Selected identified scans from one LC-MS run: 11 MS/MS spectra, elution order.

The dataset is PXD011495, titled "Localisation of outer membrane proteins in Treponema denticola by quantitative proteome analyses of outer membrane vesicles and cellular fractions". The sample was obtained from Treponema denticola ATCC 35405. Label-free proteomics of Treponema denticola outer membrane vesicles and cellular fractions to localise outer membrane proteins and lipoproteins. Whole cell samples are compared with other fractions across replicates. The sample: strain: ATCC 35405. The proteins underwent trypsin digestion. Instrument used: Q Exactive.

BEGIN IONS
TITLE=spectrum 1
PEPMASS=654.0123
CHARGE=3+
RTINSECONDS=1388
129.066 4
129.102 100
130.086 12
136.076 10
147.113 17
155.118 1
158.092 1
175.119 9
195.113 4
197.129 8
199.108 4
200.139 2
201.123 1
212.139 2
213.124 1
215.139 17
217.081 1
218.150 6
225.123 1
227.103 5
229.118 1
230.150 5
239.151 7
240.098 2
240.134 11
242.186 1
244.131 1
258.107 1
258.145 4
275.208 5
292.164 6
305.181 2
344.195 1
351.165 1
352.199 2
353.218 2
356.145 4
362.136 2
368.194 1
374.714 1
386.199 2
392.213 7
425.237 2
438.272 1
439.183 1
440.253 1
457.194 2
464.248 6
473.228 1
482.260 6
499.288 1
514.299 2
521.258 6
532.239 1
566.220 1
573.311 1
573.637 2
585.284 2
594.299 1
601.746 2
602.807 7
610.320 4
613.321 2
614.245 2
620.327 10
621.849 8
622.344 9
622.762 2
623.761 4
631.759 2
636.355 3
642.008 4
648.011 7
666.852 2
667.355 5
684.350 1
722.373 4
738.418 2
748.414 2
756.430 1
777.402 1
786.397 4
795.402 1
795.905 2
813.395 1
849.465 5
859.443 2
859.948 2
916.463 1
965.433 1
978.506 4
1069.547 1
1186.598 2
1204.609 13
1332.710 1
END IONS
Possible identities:
  ELKEQKPEETKVESSAK	highly likely, 95%
Cleavages seen: 13 of 16
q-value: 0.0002
Observed mass: 1959.015 Da
Annotation:
| m/z | ion |
|---|---|
| 129.10 | y1-H2O |
| 130.09 | y1-NH3 |
| 147.11 | y1 |
| 200.14 | y2-H2O |
| 201.12 | y2-NH3 |
| 215.14 | a2 |
| 218.15 | y2 |
| 225.12 | b2-H2O |
| 305.18 | y3 |
| 353.22 | b3-H2O |
| 356.15 | internal PEE |
| 374.71 | y7++ |
| 392.21 | y4 |
| 425.24 | y8++ |
| 457.19 | internal PEET |
| 482.26 | b4-H2O |
| 499.29 | internal LKEQ |
| 514.30 | internal KEQK |
| 521.26 | y5 |
| 585.28 | internal PEETK |
| 594.30 | y11-NH3++ |
| 602.81 | y11++ |
| 610.32 | b5-H2O |
| 620.33 | y6 |
| 648.01 | precursor-H2O+++ |
| 666.85 | y12++ |
| 722.37 | y13-NH3++ |
| 738.42 | b6-H2O |
| 748.41 | y7 |
| 756.43 | b6 |
| 786.40 | y14-H2O++ |
| 795.40 | y14++ |
| 795.91 | y14++ isotope |
| 849.47 | y8 |
| 859.44 | y15++ |
| 859.95 | y15++ isotope |
| 978.51 | y9 |
| 1186.60 | y11-H2O |
| 1204.61 | y11 |
| 1332.71 | y12 |

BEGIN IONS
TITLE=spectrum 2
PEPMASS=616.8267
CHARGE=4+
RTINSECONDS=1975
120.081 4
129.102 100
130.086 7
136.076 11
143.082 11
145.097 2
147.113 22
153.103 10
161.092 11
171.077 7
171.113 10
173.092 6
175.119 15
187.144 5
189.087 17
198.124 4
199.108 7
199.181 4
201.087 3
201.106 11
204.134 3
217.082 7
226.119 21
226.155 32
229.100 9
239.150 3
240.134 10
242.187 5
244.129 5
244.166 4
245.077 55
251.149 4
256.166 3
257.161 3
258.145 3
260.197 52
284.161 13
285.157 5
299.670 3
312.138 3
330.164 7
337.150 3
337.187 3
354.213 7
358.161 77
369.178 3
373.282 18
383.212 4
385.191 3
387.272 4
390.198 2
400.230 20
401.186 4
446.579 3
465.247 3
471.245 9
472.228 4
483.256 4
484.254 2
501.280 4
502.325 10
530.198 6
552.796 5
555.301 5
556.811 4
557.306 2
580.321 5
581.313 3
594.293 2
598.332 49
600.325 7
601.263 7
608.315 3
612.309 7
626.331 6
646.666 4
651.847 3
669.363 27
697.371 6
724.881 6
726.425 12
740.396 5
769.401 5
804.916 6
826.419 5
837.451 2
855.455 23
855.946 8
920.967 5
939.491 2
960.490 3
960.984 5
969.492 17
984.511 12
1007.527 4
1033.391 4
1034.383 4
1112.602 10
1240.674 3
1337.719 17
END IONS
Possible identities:
  STIPKPMTAAEPQKEEKPTPQR	almost certain, 99%
Cleavages seen: 14 of 21
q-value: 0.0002
Observed mass: 2463.278 Da
Annotation:
| m/z | ion |
|---|---|
| 161.09 | a2 |
| 171.08 | b2-H2O |
| 175.12 | y1 |
| 189.09 | b2 |
| 226.12 | internal TAA-H2O |
| 244.13 | internal TAA |
| 284.16 | b3-H2O |
| 299.67 | y5++ |
| 354.21 | internal PQK |
| 369.18 | internal AAEP |
| 400.23 | y3 |
| 401.19 | internal PMTA |
| 446.58 | y11+++ |
| 483.26 | internal EPQK |
| 484.25 | y4-NH3 |
| 501.28 | y4 |
| 555.30 | internal PKPMT |
| 556.81 | y9++ |
| 580.32 | y5-H2O |
| 581.31 | y5-NH3 |
| 598.33 | y5 |
| 601.26 | internal PMTAAE |
| 626.33 | internal PKPMTA |
| 646.67 | y17+++ |
| 669.36 | y11++ |
| 724.88 | y12-H2O++ |
| 726.43 | y6 |
| 740.40 | internal PQKEEK |
| 769.40 | y13++ |
| 804.92 | y14++ |
| 837.45 | y7-H2O |
| 920.97 | y16++ |
| 960.49 | y17-H2O++ |
| 960.98 | y17-NH3++ |
| 969.49 | y17++ |
| 984.51 | y8 |
| 1112.60 | y9 |
| 1240.67 | y10 |
| 1337.72 | y11 |

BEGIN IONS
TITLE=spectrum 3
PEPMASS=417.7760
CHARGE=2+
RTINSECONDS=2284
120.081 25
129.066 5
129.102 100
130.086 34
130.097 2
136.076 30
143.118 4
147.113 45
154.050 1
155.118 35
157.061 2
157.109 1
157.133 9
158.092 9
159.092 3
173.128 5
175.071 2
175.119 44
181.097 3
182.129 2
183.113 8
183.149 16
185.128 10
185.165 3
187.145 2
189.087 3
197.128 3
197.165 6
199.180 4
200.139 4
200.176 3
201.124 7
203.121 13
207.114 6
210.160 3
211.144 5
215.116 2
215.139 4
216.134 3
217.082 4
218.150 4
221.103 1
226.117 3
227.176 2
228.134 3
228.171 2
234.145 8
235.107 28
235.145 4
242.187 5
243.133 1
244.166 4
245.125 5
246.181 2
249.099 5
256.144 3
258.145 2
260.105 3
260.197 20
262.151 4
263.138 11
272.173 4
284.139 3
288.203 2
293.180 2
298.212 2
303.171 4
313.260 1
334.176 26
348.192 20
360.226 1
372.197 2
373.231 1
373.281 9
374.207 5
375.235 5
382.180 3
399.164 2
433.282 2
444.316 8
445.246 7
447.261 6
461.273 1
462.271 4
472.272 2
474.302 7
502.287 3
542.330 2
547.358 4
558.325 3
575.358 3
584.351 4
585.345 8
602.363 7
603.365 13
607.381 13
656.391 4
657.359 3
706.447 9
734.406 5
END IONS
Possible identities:
  KVYALLK	almost certain, 99%
Cleavages seen: 6 of 6
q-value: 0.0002
Observed mass: 833.537 Da
Annotation:
| m/z | ion |
|---|---|
| 129.10 | y1-H2O |
| 130.09 | y1-NH3 |
| 136.08 | imm. Y |
| 147.11 | y1 |
| 200.18 | a2 |
| 210.16 | b2-H2O |
| 211.14 | b2-NH3 |
| 228.17 | b2 |
| 242.19 | y2-H2O |
| 260.20 | y2 |
| 298.21 | internal ALL |
| 334.18 | internal VYA |
| 348.19 | internal YAL |
| 373.28 | y3 |
| 374.21 | b3-NH3 |
| 444.32 | y4 |
| 445.25 | b4-NH3 |
| 447.26 | internal VYAL |
| 461.27 | internal YALL |
| 462.27 | b4 |
| 547.36 | a5 |
| 558.33 | b5-NH3 |
| 575.36 | b5 |
| 607.38 | y5 |
| 706.45 | y6 |

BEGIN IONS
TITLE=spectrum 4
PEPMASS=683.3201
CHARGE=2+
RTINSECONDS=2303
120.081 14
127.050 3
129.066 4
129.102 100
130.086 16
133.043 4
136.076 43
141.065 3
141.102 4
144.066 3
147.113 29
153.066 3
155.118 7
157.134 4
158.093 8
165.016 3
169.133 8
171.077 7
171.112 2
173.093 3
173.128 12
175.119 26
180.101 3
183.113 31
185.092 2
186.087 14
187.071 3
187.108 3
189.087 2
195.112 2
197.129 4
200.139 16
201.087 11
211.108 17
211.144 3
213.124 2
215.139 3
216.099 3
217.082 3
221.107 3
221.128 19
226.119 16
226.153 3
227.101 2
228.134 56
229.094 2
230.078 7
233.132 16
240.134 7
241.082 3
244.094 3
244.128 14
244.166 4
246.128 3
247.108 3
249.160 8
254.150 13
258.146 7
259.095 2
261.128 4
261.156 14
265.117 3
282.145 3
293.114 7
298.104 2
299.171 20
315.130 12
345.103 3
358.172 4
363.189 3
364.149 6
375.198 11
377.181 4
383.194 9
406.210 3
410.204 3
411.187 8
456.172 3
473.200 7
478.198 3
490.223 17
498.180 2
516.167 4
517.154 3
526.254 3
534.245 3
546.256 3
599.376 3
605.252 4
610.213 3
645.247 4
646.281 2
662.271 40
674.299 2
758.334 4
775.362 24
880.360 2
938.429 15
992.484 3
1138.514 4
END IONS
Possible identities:
  LNAEYIGDDNNK	almost certain, 99%
Cleavages seen: 10 of 11
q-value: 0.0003
Observed mass: 1364.626 Da
Annotation:
| m/z | ion |
|---|---|
| 129.10 | y1-H2O |
| 130.09 | y1-NH3 |
| 136.08 | imm. Y |
| 147.11 | y1 |
| 158.09 | internal NA-CO |
| 171.11 | internal IG |
| 173.09 | internal AE-CO |
| 186.09 | internal NA |
| 200.14 | a2 |
| 201.09 | internal AE |
| 211.11 | b2-NH3 |
| 228.13 | b2 |
| 229.09 | internal NN |
| 230.08 | internal DN |
| 244.13 | y2-NH3 |
| 261.16 | y2 |
| 265.12 | internal EY-CO |
| 282.15 | b3-NH3 |
| 293.11 | internal EY |
| 299.17 | b3 |
| 315.13 | internal NAE |
| 345.10 | internal DDN |
| 358.17 | y3-NH3 |
| 364.15 | internal AEY |
| 375.20 | y3 |
| 410.20 | b4-H2O |
| 411.19 | b4-NH3 |
| 473.20 | y4-NH3 |
| 490.22 | y4 |
| 605.25 | y5 |
| 645.25 | y6-NH3 |
| 662.27 | y6 |
| 758.33 | y7-NH3 |
| 775.36 | y7 |
| 938.43 | y8 |
| 1138.51 | y10 |

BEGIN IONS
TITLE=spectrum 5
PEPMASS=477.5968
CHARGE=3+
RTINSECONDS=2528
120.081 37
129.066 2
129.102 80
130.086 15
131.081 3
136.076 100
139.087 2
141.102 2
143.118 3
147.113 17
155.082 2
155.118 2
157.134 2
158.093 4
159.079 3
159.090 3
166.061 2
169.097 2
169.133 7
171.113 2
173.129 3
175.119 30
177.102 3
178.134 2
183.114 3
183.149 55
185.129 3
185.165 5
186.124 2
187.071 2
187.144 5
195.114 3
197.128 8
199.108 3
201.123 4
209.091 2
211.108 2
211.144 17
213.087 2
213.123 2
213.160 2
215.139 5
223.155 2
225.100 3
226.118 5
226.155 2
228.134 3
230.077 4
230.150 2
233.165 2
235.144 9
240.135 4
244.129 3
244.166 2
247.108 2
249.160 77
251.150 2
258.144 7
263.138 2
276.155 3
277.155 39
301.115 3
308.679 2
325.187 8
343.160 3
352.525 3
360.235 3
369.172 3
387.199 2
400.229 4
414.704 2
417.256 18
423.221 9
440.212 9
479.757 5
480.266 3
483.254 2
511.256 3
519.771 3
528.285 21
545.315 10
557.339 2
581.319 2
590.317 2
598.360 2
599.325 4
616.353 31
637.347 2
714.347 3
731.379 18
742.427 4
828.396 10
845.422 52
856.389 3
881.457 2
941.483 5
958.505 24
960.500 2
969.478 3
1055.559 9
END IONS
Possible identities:
  IYVPLNDAQGGKR	almost certain, 99%
Cleavages seen: 10 of 12
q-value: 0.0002
Observed mass: 1429.769 Da
Annotation:
| m/z | ion |
|---|---|
| 136.08 | imm. Y |
| 158.09 | y1-NH3 |
| 169.13 | internal VP-CO |
| 175.12 | y1 |
| 183.15 | internal PL-CO |
| 186.12 | internal GK |
| 187.07 | internal DA |
| 197.13 | internal VP |
| 211.14 | internal PL |
| 228.13 | internal LN |
| 230.08 | internal ND |
| 235.14 | internal YV-CO |
| 249.16 | a2 |
| 263.14 | internal YV |
| 277.16 | b2 |
| 301.12 | internal NDA |
| 308.68 | y6++ |
| 325.19 | internal PLN |
| 343.16 | internal LND |
| 352.53 | y10+++ |
| 360.24 | y3 |
| 400.23 | y4-NH3 |
| 414.70 | y8-NH3++ |
| 417.26 | y4 |
| 440.21 | internal PLND |
| 479.76 | y9++ |
| 519.77 | y10-NH3++ |
| 528.29 | y10++ |
| 545.32 | y5 |
| 599.33 | y6-NH3 |
| 616.35 | y6 |
| 714.35 | y7-NH3 |
| 731.38 | y7 |
| 828.40 | y8-NH3 |
| 845.42 | y8 |
| 941.48 | y9-NH3 |
| 958.51 | y9 |
| 1055.56 | y10 |

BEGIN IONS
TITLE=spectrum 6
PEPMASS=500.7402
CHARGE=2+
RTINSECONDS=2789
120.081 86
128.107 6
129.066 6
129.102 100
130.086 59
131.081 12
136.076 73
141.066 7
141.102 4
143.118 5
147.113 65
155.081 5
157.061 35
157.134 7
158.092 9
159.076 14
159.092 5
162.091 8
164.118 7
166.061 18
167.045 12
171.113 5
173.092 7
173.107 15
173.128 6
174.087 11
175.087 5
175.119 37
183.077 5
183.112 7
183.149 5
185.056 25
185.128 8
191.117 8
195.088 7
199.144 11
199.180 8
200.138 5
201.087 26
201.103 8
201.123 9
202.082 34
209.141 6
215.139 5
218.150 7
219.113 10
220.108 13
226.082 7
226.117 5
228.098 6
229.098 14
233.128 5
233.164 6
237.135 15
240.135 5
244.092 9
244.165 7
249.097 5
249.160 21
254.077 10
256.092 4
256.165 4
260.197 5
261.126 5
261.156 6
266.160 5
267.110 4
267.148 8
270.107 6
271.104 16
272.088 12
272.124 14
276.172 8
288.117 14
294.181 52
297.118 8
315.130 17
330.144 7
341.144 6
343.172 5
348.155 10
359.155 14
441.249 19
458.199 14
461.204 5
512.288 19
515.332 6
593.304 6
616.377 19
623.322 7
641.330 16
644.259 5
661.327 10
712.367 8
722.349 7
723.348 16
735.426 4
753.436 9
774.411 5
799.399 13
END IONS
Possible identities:
  SNSAEAFFK	almost certain, 99%
Cleavages seen: 7 of 8
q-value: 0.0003
Observed mass: 999.466 Da
Annotation:
| m/z | ion |
|---|---|
| 120.08 | imm. F |
| 129.10 | y1-H2O |
| 130.09 | y1-NH3 |
| 147.11 | y1 |
| 174.09 | a2 |
| 185.06 | b2-NH3 |
| 202.08 | b2 |
| 270.11 | internal SAE-H2O |
| 271.10 | b3-H2O |
| 272.09 | b3-NH3 |
| 272.12 | internal AEA |
| 276.17 | y2-H2O |
| 288.12 | internal SAE |
| 294.18 | y2 |
| 330.14 | internal EAF-H2O |
| 348.16 | internal EAF |
| 359.16 | internal SAEA |
| 441.25 | y3 |
| 512.29 | y4 |
| 623.32 | y5-H2O |
| 641.33 | y5 |
| 712.37 | y6 |
| 799.40 | y7 |

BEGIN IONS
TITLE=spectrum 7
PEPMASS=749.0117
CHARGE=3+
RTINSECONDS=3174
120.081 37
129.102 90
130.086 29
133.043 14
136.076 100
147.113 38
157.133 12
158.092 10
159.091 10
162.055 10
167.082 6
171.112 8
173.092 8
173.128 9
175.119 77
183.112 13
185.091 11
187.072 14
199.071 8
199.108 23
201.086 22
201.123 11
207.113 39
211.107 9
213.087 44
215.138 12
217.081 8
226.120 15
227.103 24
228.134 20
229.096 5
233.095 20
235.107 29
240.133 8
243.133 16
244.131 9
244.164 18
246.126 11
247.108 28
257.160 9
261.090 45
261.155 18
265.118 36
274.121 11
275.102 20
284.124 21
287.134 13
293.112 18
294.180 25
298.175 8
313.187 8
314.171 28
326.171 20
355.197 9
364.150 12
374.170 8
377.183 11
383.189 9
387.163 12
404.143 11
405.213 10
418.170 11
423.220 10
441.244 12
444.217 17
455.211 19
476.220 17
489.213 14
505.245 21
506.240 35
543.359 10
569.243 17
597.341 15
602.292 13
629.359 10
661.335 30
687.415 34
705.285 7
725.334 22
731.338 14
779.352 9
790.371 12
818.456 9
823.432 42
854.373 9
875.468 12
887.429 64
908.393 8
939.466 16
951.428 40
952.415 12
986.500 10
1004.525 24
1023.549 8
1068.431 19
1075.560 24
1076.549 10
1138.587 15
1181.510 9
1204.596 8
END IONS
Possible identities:
  YAESEKAEC[Carbamidomethyl]LLPEGVGAM[Oxidation]M[Oxidation]K	almost certain, 99%
Cleavages seen: 11 of 19
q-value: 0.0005
Observed mass: 2244.013 Da
Annotation:
| m/z | ion |
|---|---|
| 129.10 | y1-H2O |
| 130.09 | y1-NH3 |
| 133.04 | imm. C(cam) |
| 136.08 | imm. Y |
| 147.11 | y1 |
| 207.11 | a2 |
| 228.13 | internal VGA |
| 235.11 | b2 |
| 284.12 | internal PEG |
| 364.15 | b3 |
| 377.18 | y3-CH4SO |
| 383.19 | internal PEGV |
| 444.22 | y9-CH4SO++ |
| 476.22 | y9++ |
| 489.21 | internal KAEC[Carbamidomethyl] |
| 505.25 | y5-CH4SO |
| 569.24 | y5 |
| 661.34 | y7-CH4SO |
| 725.33 | y7 |
| 779.35 | b7 |
| 790.37 | y8-CH4SO |
| 854.37 | y8 |
| 887.43 | y9-CH4SO |
| 908.39 | b8 |
| 951.43 | y9 |
| 1068.43 | b9 |
| 1181.51 | b10 |
Likely also present: EYEAEGMGSGVIVR/2 at m/z 748.86, with y1 175.12, b2 293.11, y5 543.36, y7 687.42, y8 818.46, y10 1004.53, y11 1075.56, y12 1204.60

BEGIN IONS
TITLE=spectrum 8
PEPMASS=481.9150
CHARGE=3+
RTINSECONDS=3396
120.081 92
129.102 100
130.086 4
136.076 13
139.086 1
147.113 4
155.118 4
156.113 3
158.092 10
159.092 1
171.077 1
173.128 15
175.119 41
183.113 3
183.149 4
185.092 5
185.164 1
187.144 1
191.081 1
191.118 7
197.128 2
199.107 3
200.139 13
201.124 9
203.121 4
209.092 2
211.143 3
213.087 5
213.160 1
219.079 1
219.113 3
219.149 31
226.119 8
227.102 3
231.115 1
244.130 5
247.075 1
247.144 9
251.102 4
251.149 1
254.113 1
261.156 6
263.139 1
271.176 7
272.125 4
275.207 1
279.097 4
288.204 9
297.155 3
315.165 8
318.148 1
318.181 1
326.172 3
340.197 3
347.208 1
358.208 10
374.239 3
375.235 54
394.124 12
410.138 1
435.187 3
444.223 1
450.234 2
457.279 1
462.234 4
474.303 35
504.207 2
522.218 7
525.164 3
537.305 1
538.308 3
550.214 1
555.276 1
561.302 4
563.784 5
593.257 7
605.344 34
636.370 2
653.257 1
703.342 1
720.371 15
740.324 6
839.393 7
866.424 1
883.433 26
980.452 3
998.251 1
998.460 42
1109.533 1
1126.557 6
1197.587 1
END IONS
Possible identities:
  VFAKDYDMVSLR	almost certain, 99%
Cleavages seen: 10 of 11
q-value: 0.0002
Observed mass: 1442.723 Da
Annotation:
| m/z | ion |
|---|---|
| 120.08 | imm. F |
| 136.08 | imm. Y |
| 158.09 | y1-NH3 |
| 173.13 | internal SL-CO |
| 175.12 | y1 |
| 183.11 | internal SL-H2O |
| 191.12 | internal FA-CO |
| 200.14 | internal AK |
| 201.12 | internal SL |
| 203.12 | internal MV-CO |
| 219.08 | internal DM-CO |
| 219.11 | internal FA |
| 219.15 | a2 |
| 231.12 | internal MV |
| 244.13 | internal KD |
| 247.08 | internal DM |
| 247.14 | b2 |
| 251.10 | internal DY-CO |
| 271.18 | y2-NH3 |
| 279.10 | internal DY |
| 288.20 | y2 |
| 315.17 | internal AKD |
| 318.15 | internal MVS |
| 318.18 | b3 |
| 347.21 | internal FAK |
| 358.21 | y3-NH3 |
| 375.24 | y3 |
| 394.12 | internal DYD |
| 410.14 | internal YDM |
| 457.28 | y4-NH3 |
| 462.23 | internal FAKD |
| 474.30 | y4 |
| 522.22 | internal KDYD |
| 525.16 | internal DYDM |
| 561.30 | b5 |
| 563.78 | y9++ |
| 605.34 | y5 |
| 703.34 | y6-NH3 |
| 720.37 | y6 |
| 839.39 | b7 |
| 883.43 | y7 |
| 980.45 | y8-H2O |
| 998.46 | y8 |
| 1109.53 | y9-NH3 |
| 1126.56 | y9 |
| 1197.59 | y10 |

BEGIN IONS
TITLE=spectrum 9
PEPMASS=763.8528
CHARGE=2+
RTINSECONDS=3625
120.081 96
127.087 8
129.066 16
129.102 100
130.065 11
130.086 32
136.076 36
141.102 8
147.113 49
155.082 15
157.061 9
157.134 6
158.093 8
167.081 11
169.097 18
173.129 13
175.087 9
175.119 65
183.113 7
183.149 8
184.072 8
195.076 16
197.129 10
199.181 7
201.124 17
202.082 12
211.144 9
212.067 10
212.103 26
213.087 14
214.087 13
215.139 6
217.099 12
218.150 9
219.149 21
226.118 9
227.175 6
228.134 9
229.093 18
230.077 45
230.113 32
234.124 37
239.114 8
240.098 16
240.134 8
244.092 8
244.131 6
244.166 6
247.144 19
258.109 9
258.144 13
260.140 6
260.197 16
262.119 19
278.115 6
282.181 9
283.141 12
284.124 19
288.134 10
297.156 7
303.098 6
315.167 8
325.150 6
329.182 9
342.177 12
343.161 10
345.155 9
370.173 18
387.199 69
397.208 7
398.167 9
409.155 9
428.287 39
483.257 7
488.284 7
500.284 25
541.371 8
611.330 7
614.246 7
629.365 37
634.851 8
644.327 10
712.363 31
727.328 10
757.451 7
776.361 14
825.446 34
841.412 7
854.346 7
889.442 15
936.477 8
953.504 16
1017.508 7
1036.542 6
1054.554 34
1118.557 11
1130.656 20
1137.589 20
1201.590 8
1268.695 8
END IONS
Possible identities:
  NFM[Oxidation]TQLM[Oxidation]ELPDR	almost certain, 99%
Cleavages seen: 8 of 11
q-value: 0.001
Observed mass: 1525.691 Da
Annotation:
| m/z | ion |
|---|---|
| 120.08 | imm. F |
| 158.09 | y1-NH3 |
| 175.12 | y1 |
| 234.12 | a2 |
| 262.12 | b2 |
| 345.16 | b3-CH4SO |
| 370.17 | y3-NH3 |
| 387.20 | y3 |
| 409.16 | b3 |
| 483.26 | y4-NH3 |
| 500.28 | y4 |
| 712.36 | y6-CH4SO |
| 776.36 | y6 |
| 825.45 | y7-CH4SO |
| 889.44 | y7 |
| 953.50 | y8-CH4SO |
| 1017.51 | y8 |
| 1054.55 | y9-CH4SO |
| 1118.56 | y9 |
| 1201.59 | y10-CH4SO |

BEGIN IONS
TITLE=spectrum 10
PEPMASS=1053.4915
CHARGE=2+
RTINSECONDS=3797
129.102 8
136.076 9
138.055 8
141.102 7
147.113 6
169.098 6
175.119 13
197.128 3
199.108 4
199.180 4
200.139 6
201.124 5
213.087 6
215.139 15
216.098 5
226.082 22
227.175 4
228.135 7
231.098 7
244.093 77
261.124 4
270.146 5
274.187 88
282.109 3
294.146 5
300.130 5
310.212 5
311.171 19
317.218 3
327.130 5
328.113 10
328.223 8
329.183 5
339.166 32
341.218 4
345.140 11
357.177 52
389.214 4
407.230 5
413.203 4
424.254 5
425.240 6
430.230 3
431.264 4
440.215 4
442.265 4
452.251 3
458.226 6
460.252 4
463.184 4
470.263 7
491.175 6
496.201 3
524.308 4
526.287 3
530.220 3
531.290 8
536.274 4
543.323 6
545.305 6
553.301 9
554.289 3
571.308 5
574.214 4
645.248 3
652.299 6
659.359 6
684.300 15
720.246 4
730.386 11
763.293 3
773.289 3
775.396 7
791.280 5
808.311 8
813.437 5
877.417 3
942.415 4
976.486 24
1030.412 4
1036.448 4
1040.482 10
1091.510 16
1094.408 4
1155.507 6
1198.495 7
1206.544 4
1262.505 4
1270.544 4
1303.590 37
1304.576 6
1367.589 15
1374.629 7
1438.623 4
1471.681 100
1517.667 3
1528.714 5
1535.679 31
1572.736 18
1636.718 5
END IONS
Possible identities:
  ENLLTPAPDDYM[Oxidation]AQAADVR	almost certain, 99%
Cleavages seen: 16 of 18
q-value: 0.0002
Observed mass: 2104.968 Da
Annotation:
| m/z | ion |
|---|---|
| 136.08 | imm. Y |
| 141.10 | internal PA-CO |
| 169.10 | internal PA |
| 175.12 | y1 |
| 197.13 | internal LT-H2O |
| 199.11 | internal TP |
| 199.18 | internal LL-CO |
| 200.14 | internal NL-CO |
| 213.09 | internal PD |
| 215.14 | internal LT |
| 216.10 | a2 |
| 226.08 | b2-H2O |
| 227.18 | internal LL |
| 228.14 | internal NL |
| 244.09 | b2 |
| 270.15 | internal TPA |
| 274.19 | y2 |
| 310.21 | internal LLT-H2O |
| 328.11 | internal PDD |
| 328.22 | internal LLT |
| 329.18 | a3 |
| 339.17 | b3-H2O |
| 341.22 | internal NLL |
| 357.18 | b3 |
| 389.21 | y3 |
| 442.27 | a4 |
| 452.25 | b4-H2O |
| 460.25 | y4 |
| 470.26 | b4 |
| 491.18 | internal PDDY |
| 496.20 | internal PAPDD |
| 531.29 | y5 |
| 553.30 | b5-H2O |
| 554.29 | b5-NH3 |
| 571.31 | b5 |
| 652.30 | y12-CH4SO++ |
| 684.30 | y12++ |
| 730.39 | y7 |
| 877.42 | y8 |
| 976.49 | y9-CH4SO |
| 1040.48 | y9 |
| 1091.51 | y10-CH4SO |
| 1155.51 | y10 |
| 1206.54 | y11-CH4SO |
| 1270.54 | y11 |
| 1303.59 | y12-CH4SO |
| 1367.59 | y12 |
| 1374.63 | y13-CH4SO |
| 1438.62 | y13 |
| 1471.68 | y14-CH4SO |
| 1517.67 | y14-H2O |
| 1535.68 | y14 |
| 1572.74 | y15-CH4SO |
| 1636.72 | y15 |

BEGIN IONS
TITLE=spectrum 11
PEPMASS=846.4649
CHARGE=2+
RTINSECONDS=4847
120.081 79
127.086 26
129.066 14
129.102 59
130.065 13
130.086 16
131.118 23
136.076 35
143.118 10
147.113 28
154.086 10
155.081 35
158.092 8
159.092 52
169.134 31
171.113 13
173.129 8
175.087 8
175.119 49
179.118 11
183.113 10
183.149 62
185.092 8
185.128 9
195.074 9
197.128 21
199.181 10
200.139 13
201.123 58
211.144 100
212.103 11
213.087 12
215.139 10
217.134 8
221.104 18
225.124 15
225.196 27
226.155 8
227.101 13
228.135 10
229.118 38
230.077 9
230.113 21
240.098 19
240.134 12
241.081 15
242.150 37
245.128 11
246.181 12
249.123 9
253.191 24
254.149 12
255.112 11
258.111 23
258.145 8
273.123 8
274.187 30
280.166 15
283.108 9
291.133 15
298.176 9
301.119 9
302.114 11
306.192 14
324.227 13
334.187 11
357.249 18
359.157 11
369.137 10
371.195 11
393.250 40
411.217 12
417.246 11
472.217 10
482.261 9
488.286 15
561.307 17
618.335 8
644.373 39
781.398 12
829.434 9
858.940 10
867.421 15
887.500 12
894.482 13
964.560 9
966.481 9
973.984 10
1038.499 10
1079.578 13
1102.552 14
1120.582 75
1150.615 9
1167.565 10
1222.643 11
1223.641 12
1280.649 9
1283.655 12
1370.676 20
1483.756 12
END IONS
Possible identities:
  DLLSLALVSYEAGNVK	highly likely, 90%
Cleavages seen: 9 of 15
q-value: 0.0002
Observed mass: 1690.915 Da
Annotation:
| m/z | ion |
|---|---|
| 129.10 | y1-H2O |
| 130.09 | y1-NH3 |
| 136.08 | imm. Y |
| 147.11 | y1 |
| 201.12 | a2 |
| 229.12 | b2 |
| 246.18 | y2 |
| 417.25 | y4 |
| 488.29 | y5 |
| 867.42 | y8 |
| 966.48 | y9 |
| 1079.58 | y10 |
| 1150.62 | y11 |